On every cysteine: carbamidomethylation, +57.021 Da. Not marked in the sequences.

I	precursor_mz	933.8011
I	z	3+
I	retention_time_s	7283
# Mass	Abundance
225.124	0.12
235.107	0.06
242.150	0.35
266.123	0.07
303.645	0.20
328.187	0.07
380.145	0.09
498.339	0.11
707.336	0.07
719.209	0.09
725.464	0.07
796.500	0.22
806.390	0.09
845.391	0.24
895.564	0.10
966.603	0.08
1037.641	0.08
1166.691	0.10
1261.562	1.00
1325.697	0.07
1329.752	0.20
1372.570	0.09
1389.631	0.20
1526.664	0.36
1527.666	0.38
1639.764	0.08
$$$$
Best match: LQTDYVDLVLIHQPFGDYYGTWR (90%)
Modifications: none; Elemental formula: C132H187N31O37; Monoisotopic mass: 2798.3704 Da; From protein: Aldo/keto reductase (IGS65_004615, A0AAX1K4W7); Residues: 85-107
Peaks accounted for:
845.391	y6
1261.562	y10
1389.631	y11
1526.664	y12
1639.764	y13
242.150	b2
225.124	b2-NH3
266.123	internal HQ
328.187	internal VDL
380.145	internal TDY
1527.666	y12 13C

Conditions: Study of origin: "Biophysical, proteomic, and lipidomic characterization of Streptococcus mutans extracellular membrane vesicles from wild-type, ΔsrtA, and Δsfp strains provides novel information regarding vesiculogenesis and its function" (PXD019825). Origin (species): Streptococcus mutans serotype C. Experimental condition: material: cytoplasmic membrane; medium: Terleckyj defined medium; genotype: sfp deletion. Proteolysis was carried out with trypsin. Data were collected on Q Exactive HF.